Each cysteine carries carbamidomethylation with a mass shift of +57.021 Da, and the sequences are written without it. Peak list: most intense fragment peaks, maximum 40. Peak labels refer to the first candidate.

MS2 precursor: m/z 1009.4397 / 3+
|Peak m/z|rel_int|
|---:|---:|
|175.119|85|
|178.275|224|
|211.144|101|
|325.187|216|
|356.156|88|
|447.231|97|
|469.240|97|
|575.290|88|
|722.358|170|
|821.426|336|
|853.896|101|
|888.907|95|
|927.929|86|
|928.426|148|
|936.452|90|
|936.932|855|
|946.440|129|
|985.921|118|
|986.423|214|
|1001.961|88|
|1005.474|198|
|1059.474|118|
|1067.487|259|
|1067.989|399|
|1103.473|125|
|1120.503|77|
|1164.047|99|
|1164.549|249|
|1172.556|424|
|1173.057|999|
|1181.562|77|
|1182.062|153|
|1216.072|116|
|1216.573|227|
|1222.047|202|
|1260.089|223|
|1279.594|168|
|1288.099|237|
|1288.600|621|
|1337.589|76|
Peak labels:
175.119  y(1)
447.231  y(4)
575.290  y(5)
722.358  y(6)
821.426  y(7)
936.452  y(8)
1005.474  y(9)-H2O
1120.503  y(10)-H2O
853.896  y(15)-H3PO4^2+
985.921  y(17)-H3PO4^2+
469.240  b(6)-H2O
986.423  y(17)-H3PO4^2+ iso1
Match: AAIGSSPLNFPS(ph)S(ph)SQRQN(deam)SDVFQSQGR (prob. 45%); AAIGSSPLNFPS(ph)S(ph)SQRQ(deam)NSDVFQSQGR (prob. 25%); AAIGSSPLNFPS(ph)S(ph)SQ(deam)RQNSDVFQSQGR (prob. 20%)
From protein: DNA replication licensing factor MCM4 (MCM4, P30665)
Location: 64-90
Protein's organism: Saccharomyces cerevisiae

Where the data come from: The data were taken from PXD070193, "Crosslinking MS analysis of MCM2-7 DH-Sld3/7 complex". Sample origin: Saccharomyces cerevisiae. Conditions of this sample: run type: fraction series; material: purified MCM2-7 double hexamer-Sld3/Sld7 protein complex; treatment: BS3 crosslinking; dose: 5 mM BS3; extract: tryptic peptides, size exclusion enriched crosslinked peptides; fraction: SEC fraction 9. The proteins had been digested by trypsin. The instrument used was Orbitrap Fusion Lumos.